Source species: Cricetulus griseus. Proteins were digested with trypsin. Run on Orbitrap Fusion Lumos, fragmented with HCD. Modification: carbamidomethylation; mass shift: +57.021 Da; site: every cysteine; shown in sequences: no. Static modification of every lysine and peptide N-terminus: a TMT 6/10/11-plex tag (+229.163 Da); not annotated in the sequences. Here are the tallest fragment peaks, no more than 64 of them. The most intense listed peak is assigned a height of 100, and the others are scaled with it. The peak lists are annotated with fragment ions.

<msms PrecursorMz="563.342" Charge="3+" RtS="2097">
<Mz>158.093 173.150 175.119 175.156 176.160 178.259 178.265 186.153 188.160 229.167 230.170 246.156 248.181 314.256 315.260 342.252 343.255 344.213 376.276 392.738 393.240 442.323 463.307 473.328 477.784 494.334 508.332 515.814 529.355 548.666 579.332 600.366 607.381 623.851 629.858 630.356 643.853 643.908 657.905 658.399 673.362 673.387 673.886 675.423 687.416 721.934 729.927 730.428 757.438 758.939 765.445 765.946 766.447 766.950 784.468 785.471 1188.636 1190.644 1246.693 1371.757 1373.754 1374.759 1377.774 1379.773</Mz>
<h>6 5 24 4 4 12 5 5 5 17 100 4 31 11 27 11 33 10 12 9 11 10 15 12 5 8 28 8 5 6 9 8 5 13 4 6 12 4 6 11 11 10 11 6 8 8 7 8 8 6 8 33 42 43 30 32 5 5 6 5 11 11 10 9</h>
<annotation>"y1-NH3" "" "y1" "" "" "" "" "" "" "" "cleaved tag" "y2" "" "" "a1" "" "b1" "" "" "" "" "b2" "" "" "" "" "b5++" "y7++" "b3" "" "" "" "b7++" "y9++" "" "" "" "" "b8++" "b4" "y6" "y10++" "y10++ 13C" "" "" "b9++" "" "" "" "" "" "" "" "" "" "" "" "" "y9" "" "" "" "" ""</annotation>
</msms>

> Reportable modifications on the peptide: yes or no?
No, none to report.

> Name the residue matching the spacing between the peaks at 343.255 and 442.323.
The distance between the peaks is 99.068, which fits the residue mass of valine (V), 99.068.

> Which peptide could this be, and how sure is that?
#1 IVSEKPTTQAR (99%)

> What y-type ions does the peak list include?
y1, y2, y6, y7, y9 and y10.

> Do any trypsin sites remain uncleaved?
No site was missed.

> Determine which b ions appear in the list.
b1, b2, b3, b4, b5, b7, b8 and b9.

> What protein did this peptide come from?
LOW QUALITY PROTEIN: coiled-coil domain-containing protein 9B (Ccdc9b, A0A9J7GAN8), residues 179 to 189 (not unique: other genes encoding it, 2).